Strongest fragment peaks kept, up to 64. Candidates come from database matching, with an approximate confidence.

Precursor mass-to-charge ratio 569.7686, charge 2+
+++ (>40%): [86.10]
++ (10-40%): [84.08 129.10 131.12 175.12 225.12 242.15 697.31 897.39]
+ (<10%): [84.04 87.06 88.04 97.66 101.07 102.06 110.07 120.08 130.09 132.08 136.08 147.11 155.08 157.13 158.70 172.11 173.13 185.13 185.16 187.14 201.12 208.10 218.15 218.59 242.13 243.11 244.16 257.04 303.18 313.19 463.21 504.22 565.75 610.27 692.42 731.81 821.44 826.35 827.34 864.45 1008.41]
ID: LQAESFC(cam)QR
Confidence: 99%
Calculated mass: 1137.5237 Da
Protein: Dedicator of cytokinesis protein 8 (DOCK8, Q8NF50)
Location: 385-393
Taxon: Homo sapiens
Ions assigned: immonium E-H2O at 84.04, immonium L/I at 86.10, immonium Q at 101.07, immonium E at 102.06, immonium F at 120.08, y1 at 175.12, b2-NH3 at 225.12, b2 at 242.15, y2 at 303.18, b3 at 313.19, y3 at 463.21, y8-H2O++ at 504.22, y4 at 610.27, y5 at 697.31, y6 at 826.35, y7 at 897.39, y8-NH3 at 1008.41

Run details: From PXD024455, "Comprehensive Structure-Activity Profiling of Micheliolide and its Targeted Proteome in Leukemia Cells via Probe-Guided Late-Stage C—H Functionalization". This sample is of Homo sapiens origin. Experimental condition: strain: M9-ENL1; material: cell lysate; extract: neutravidin pull-down with biotinylated micheliolide probe. The protein sample was treated with trypsin for digestion. Fragmentation: HCD; instrument: Q Exactive Plus.